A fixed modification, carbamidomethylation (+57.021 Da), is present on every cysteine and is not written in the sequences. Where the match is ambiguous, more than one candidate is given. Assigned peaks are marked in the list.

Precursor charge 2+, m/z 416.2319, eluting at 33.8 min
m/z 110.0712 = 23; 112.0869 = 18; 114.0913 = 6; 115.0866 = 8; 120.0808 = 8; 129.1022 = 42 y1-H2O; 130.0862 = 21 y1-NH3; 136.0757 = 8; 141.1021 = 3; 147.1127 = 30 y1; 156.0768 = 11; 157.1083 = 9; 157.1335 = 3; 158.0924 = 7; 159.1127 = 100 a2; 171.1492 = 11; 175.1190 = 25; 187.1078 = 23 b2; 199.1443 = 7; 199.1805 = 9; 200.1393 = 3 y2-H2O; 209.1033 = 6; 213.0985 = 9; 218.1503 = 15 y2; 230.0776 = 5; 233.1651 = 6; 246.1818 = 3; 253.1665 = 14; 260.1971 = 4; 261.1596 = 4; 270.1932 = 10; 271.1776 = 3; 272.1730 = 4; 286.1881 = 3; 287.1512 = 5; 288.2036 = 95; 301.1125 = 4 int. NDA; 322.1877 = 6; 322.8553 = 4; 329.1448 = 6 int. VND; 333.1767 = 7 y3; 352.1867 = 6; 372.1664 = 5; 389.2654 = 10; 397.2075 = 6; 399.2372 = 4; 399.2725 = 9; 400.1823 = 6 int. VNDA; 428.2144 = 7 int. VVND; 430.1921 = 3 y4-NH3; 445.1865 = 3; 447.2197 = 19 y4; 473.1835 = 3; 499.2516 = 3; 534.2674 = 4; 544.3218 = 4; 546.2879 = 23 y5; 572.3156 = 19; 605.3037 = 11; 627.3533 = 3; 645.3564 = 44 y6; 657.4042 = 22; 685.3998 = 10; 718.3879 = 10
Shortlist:
1) SVVVNDAK, very strong, 99%
Formula: C35H62N10O13 | Monoisotopic mass: 830.4498 Da | Precursor error: -0.6 ppm | Matched intensity: 43% | Neutral mass: 830.449 Da | Order taken from the database: S1-V2

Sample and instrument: Proteolysis was carried out with trypsin. The peptide ions were fragmented by HCD; the mass spectrometer was Orbitrap Exploris 480.